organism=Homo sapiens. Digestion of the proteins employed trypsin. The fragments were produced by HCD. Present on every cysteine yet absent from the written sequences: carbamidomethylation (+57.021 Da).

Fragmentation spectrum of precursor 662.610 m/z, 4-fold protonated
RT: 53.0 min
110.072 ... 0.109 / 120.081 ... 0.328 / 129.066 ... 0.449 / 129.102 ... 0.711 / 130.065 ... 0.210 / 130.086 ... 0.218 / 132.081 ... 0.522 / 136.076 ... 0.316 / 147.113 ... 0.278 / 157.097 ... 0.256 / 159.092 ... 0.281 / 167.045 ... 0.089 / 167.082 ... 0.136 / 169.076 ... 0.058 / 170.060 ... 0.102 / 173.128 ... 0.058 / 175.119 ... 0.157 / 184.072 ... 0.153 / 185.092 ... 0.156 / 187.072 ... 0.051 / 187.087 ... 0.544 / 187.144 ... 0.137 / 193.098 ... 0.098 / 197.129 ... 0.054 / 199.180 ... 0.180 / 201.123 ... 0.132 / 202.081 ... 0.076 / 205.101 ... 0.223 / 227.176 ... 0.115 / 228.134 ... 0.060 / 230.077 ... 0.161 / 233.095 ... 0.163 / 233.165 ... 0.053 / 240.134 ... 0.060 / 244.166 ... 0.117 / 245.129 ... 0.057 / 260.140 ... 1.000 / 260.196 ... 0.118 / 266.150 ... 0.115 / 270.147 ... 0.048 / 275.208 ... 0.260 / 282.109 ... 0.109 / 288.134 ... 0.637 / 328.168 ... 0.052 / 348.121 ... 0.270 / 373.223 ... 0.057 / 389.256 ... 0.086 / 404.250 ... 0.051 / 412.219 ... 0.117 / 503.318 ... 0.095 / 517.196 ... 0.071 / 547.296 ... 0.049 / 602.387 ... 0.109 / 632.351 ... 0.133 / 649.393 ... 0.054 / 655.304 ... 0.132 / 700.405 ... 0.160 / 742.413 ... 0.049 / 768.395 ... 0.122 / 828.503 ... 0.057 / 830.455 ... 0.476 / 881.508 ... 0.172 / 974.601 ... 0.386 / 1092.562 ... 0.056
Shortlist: {"TWNDPSVQ[+0.9840]QDIKFLPFKVVEKK": 0.35, "TWNDPSVQQ[+0.9840]DIKFLPFKVVEKK": 0.35, "TWN[+0.9840]DPSVQQDIKFLPFKVVEKK": 0.15}
Too few site-determining ions to place the modification firmly.
Source protein: Endoplasmic reticulum chaperone BiP (HSPA5, P11021)
Peaks accounted for for the first candidate:
147.11: y1
275.21: y2
404.25: y3
503.32: y4
602.39: y5
244.17: y6^3
974.60: y8
288.13: b2
129.10: y1-H2O
130.09: y1-NH3
260.14: a2
373.22: int(PFK)
389.26: int(IKF)
700.41: int(PFKVVE)
120.08: imm(F)
159.09: imm(W)